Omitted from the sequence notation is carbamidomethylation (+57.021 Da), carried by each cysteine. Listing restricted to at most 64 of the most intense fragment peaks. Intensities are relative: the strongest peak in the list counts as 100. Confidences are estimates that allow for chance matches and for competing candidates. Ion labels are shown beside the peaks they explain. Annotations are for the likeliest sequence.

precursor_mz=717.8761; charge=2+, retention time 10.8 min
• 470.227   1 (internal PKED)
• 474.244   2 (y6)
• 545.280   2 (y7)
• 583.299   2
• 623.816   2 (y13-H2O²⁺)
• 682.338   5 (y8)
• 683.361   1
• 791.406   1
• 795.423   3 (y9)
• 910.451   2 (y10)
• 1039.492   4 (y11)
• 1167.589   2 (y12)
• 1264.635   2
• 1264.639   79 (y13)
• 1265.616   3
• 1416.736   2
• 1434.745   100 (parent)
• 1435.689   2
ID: AVPKEDIHAGGGGAR (near certain)
Calculated monoisotopic mass: 1433.7375 Da | Precursor error: +0.1 ppm | Explained intensity: 94% | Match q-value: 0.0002 | Protein: Heterogeneous nuclear ribonucleoprotein A0 (Hnrnpa0, Q9CX86) | Measured neutral mass: 1433.738 Da

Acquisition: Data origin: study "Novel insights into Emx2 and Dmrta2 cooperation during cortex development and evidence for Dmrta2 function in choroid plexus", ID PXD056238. The sample analysed here came from Mus musculus. The enzyme used for digestion was trypsin. Data were collected on timsTOF Pro.